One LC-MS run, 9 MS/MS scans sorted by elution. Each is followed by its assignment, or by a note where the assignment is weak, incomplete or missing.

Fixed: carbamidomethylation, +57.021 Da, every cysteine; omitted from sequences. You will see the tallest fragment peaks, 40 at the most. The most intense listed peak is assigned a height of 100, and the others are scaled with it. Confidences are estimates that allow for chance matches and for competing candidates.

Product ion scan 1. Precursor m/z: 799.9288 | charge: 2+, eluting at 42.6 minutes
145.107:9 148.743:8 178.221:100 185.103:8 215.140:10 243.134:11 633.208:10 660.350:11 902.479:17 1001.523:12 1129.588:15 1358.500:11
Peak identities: 902.479 y(6) | 1001.523 y(7) | 1129.588 y(8) | 243.134 b(2) | 215.140 a(2)
First choice: EIVQQVK(+114.04)QQEQK
Estimated confidence: good, 85%
Formula: C67H115N21O24

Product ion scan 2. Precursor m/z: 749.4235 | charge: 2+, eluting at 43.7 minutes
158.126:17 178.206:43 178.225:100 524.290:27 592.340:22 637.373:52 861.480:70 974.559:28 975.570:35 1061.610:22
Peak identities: 861.480 y(7) | 974.559 y(8) | 524.290 b(5) | 637.373 b(6)
First choice: TTLAHIIASNSK(+114.04)K
Estimated confidence: tentative, 55%
Also possible: TTLAHIIASNSKK(+114.04) - speculative, 5%
Same sequence; the site is what is uncertain.

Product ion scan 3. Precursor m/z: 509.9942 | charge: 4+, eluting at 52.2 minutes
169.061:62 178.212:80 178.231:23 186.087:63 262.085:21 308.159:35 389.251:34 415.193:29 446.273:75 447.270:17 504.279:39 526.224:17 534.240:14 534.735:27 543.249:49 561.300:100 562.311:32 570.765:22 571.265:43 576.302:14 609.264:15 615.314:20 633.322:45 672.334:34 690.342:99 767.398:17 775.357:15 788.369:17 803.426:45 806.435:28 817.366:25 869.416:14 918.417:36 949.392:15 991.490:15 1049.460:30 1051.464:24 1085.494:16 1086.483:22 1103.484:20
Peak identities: 389.251 y(2) | 446.273 y(3) | 561.300 y(4) | 690.342 y(5) | 803.426 y(6) | 991.490 y(8) | 186.087 b(2) | 672.334 y(5)-H2O | 169.061 b(2)-NH3 | 1085.494 b(10)-H2O | 543.249 b(10)-H2O^2 | 609.264 b(11)-NH3^2 | 262.085 internal-TC | 415.193 internal-DGK(+114.04)
First choice: GQTCVVHYTGMLEDGK(+114.04)K
Estimated confidence: firm, 99%
Formula: C85H137N25O29S2

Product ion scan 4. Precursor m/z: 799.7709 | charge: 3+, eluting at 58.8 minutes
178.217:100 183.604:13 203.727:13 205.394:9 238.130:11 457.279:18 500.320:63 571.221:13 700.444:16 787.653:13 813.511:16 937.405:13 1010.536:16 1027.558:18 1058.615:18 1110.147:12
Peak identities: 500.320 y(4) | 700.444 y(6) | 813.511 y(7) | 1058.615 y(10) | 1027.558 y(20)^2 | 457.279 b(3) | 1010.536 b(9)
First choice: TK(+114.04)LLNGPGDVETGTSITVPQKK
Estimated confidence: good, 90%
Formula: C103H177N29O36

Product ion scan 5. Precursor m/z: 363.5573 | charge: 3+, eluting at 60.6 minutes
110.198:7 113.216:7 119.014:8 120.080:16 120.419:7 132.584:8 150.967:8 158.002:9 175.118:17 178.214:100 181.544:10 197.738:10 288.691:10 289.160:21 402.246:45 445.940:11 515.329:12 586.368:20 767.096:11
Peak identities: 175.118 y(1) | 289.160 y(2) | 402.246 y(3) | 515.329 y(4) | 586.368 y(5) | 120.080 immonium F
First choice: FK(+114.04)LALINR
Estimated confidence: firm, 99%
Formula: C50H85N15O12

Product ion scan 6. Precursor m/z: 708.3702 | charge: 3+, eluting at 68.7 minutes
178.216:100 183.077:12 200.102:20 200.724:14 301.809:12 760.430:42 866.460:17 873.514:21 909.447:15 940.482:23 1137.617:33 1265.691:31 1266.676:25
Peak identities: 760.430 y(5) | 873.514 y(6) | 1137.617 y(8) | 1265.691 y(9) | 200.102 b(2) | 183.077 b(2)-NH3
First choice: AQQMTGAAVQTYLLEK(+114.04)TR
Estimated confidence: good, 90%
Formula: C90H151N27O30S

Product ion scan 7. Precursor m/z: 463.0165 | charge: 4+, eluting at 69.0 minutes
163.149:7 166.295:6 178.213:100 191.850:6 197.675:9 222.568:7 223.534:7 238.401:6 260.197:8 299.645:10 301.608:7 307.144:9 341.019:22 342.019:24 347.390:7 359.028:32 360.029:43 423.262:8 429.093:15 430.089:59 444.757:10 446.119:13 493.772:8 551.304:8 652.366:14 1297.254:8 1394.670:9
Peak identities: 260.197 y(2) | 423.262 y(3) | 652.366 y(5) | 299.645 b(5)-H2O^2
First choice: DKDKELLK(+114.04)LTQYLK
Estimated confidence: speculative, 25%
Also possible: DK(+114.04)DKELLKLTQYLK - speculative, 20%; DKDK(+114.04)ELLKLTQYLK - speculative, 15%
Same sequence; the site is what is uncertain.

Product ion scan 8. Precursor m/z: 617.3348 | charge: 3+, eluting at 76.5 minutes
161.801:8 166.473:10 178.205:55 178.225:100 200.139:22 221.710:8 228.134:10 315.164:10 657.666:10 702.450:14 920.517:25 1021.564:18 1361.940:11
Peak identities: 702.450 y(5) | 920.517 y(7) | 1021.564 y(8) | 228.134 b(2) | 200.139 a(2)
First choice: NLAM(+15.99)GVNLTSMSK(+114.04)ILK
Estimated confidence: good, 85%
Formula: C78H140N22O25S2

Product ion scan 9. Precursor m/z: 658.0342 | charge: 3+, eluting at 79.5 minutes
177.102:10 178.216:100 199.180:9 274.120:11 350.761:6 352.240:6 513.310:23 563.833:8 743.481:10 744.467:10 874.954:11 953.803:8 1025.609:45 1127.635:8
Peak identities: 743.481 y(6) | 1025.609 y(9) | 513.310 y(9)^2 | 563.833 y(10)^2 | 274.120 b(3)-H2O | 177.102 a(2)
First choice: GFSIGIGDVTPGQGLLK(+114.04)AK
Estimated confidence: tentative, 55%
Also possible: GFSIGIGDVTPGQGLLKAK(+114.04) - speculative, 5%
Same sequence; the site is what is uncertain.

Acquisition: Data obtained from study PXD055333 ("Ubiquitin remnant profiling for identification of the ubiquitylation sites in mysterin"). This sample is of Homo sapiens origin. Sample conditions: strain: HEK293T; material: cells; genotype: mysterin RING finger and ATPase mutant (H4014N/K2426A/K2775A) overexpression; extract: K-ε-GG ubiquitin remnant peptide enrichment. Proteins were digested with trypsin. Instrument: Orbitrap Fusion Lumos; fragmentation: HCD.